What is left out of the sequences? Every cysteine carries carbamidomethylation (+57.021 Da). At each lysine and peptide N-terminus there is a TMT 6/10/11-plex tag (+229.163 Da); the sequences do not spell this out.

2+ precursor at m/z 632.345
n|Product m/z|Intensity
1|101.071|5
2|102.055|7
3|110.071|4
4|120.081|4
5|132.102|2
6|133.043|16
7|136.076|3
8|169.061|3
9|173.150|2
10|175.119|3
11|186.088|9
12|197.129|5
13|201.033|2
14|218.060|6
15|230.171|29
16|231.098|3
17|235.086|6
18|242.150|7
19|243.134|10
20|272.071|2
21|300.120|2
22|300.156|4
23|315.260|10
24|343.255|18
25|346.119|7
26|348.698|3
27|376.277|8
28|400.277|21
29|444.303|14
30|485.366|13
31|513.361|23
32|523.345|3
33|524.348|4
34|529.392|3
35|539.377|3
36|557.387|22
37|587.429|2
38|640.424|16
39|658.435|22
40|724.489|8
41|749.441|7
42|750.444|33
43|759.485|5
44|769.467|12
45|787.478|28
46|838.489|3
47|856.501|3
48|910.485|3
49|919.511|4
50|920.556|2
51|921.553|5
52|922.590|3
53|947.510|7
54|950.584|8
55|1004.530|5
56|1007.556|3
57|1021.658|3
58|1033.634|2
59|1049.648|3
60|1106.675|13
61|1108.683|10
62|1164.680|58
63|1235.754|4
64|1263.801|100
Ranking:
* ITITECGQI, 0.99
Modified residues: only the fixed ones
Chemical formula: C51[13C]4H95N12[15N]O18S
Calculated monoisotopic mass: 1262.6743 Da
Bonds covered: 8 of 8
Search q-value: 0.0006
Protein's organism: Homo sapiens
Observed mass: 1262.675 Da
Order not fixed by the main ion series: none
Labelled peaks: 101.07 (Q immonium), 102.06 (E immonium), 132.10 (y1), 133.04 (C(cam) immonium), 230.17 (intact tag), 242.15 (y2-H2O), 243.13 (y2-NH3), 300.16 (y3-NH3), 315.26 (a1), 343.26 (b1), 346.12 (internal CGQ), 444.30 (b2), 529.39 (a3), 539.38 (b3-H2O), 557.39 (b3), 640.42 (b4-H2O), 658.44 (b4), 759.49 (a5), 769.47 (b5-H2O), 787.48 (b5), 919.51 (a6), 947.51 (b6), 1004.53 (b7)

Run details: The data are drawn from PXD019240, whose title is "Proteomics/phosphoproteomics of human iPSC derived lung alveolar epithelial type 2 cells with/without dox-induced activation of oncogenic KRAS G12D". The specimen is from Homo sapiens. Experimental condition: strain: iPSC line with NKX2-1 GFP and SFTPC tdTomato reporters; material: iPSC-derived alveolar epithelial type 2 cells; genotype: doxycycline-inducible KRAS G12D in AAVS1; extract: whole proteome; tmt mix: doxycycline vs vehicle. The digestion used trypsin. Instrument used: Q Exactive HF-X. These are deconvoluted peaks, so an ion of higher charge, the precursor included, can appear at its 1+ m/z.